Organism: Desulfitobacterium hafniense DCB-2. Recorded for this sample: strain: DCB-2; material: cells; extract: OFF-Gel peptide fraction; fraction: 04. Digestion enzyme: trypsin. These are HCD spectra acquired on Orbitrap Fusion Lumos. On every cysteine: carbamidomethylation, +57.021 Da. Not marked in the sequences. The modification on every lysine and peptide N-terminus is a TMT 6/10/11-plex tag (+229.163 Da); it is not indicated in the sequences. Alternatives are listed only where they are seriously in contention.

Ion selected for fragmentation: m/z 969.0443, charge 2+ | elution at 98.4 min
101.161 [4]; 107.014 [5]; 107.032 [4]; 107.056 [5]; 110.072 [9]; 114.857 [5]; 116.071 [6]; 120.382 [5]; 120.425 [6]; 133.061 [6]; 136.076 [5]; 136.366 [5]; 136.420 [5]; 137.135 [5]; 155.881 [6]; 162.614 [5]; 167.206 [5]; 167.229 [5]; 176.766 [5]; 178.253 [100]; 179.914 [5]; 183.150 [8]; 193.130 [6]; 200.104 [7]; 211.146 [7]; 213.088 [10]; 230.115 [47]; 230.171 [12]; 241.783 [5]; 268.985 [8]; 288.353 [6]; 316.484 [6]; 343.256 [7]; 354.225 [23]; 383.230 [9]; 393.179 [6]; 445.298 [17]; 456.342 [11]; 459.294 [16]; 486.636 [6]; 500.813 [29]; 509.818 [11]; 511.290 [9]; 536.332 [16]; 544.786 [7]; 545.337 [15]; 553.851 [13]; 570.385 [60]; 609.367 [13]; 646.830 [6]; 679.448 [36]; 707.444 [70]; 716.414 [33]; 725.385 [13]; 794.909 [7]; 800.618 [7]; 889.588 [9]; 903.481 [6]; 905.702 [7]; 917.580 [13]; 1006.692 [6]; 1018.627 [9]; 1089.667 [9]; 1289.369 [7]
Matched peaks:
y(1) 133.061
y(2) 230.115
y(3) 393.179
b(1) 343.256
b(2) 456.342
b(3) 570.385
b(4) 707.444
b(6) 917.580
b(7) 1018.627
b(7) 2+ 509.818
b(8) 1089.667
b(8) 2+ 545.337
b(9) 2+ 609.367
b(11) 2+ 716.414
y(2)-NH3 213.088
b(7)-H2O 2+ 500.813
b(8)-H2O 2+ 536.332
a(4) 679.448
a(6) 889.588
int(PL-CO) 183.150
int(AQ) 200.104
int(PL) 211.146
int(PLTA) 383.230
int(PLTAQ) 511.290
H immonium 110.072
Y immonium 136.076
whole tag 230.171
Potential peptides:
#1 LINHPLTAQVDLYPN	high, 99%
Precursor error: +6.2 ppm
Explained intensity: 57%
Bond coverage: 12 of 14
Precursor neutral mass: 1936.074 Da
Termini: one end was not made by the enzyme
Residues whose order the peaks leave open: P5-L6, V10-D11